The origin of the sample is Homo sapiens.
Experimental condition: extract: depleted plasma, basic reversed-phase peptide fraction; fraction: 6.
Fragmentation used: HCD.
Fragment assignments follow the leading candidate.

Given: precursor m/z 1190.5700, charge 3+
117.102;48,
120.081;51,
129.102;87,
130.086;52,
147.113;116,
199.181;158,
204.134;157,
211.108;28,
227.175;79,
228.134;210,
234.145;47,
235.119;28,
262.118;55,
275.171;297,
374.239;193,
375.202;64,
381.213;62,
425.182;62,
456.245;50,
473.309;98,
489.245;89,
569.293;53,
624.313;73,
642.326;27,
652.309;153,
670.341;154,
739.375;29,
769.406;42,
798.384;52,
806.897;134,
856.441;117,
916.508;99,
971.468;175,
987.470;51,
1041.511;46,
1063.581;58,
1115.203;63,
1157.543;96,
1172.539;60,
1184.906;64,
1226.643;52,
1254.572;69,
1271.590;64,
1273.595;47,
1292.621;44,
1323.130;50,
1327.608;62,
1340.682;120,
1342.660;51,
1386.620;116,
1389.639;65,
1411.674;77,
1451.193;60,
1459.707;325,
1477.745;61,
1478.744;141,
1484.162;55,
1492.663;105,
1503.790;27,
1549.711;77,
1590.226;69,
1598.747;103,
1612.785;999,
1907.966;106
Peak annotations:
147.113 y1 +K
204.134 y2 +G
275.171 y3 +A
374.239 y4 +V
473.309 y5 +V
916.508 y10
1063.581 y11 +F
1226.643 y12 +Y
1340.682 y13 +N
1477.745 y14 +H
739.375 y14^2
1041.511 y19^2
1342.660 y25^2
1459.707 y27^2 +PH
228.134 b2 +VQ
375.202 b3 +F
489.245 b4 +N
652.309 b5 +Y
987.470 b8 +PHT
1389.639 b12
1172.539 b20^2
1327.608 b22^2 +YF
1492.663 b26^2
1598.747 b28^2 +IV
129.102 y1-H2O
130.086 y1-NH3
1451.193 y27-NH3^2
211.108 b2-NH3
1484.162 b26-NH3^2
1590.226 b28-NH3^2
624.313 a5
1184.906 precursor-NH3^3
235.119 PH internal
262.118 FN internal
425.182 FNY internal
120.081 Imm-F
Proposed peptides:
1) VQFNYPHTSVTDVTQNNFHNYFGGSEIVVAGK - confident, 99%
Elemental formula: C161H233N43O50
Share of listed intensity explained: 51%
From protein: Inter-alpha-trypsin inhibitor heavy chain H2 (ITIH2, P19823)
Position in protein: 501-532
Residues whose order the peaks leave open: V1-Q2, P6-H7, S9-D12, T14-F18, G23-E26